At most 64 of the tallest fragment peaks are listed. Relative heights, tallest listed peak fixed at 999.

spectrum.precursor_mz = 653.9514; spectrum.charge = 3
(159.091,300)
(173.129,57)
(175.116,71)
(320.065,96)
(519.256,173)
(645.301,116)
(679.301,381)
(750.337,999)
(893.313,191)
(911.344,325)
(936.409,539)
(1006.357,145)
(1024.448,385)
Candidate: EENAHDSQLWAC[Carbamidomethyl]TWGR, 90%
Calculated monoisotopic mass: 1958.8330 Da
Error: -0.3 ppm
Share of listed intensity explained: 79%
Organism: Drosophila melanogaster
Observed mass: 1958.832 Da
Order not shown by the fragments: E1-Q8, C12-G15
Identified fragments:
  159.091 Imm-W
  175.116 y1+
  679.301 y5+
  750.337 y6+
  911.344 b8+
  936.409 y7+
  1024.448 b9+

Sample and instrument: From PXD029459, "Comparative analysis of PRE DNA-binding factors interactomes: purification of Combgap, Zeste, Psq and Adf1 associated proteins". Sample origin: Drosophila melanogaster. Experimental condition: strain: S2 cells; material: nuclear extract; extract: immunoprecipitation eluate. Proteins were cut into peptides with trypsin. Acquired on Orbitrap Fusion Lumos.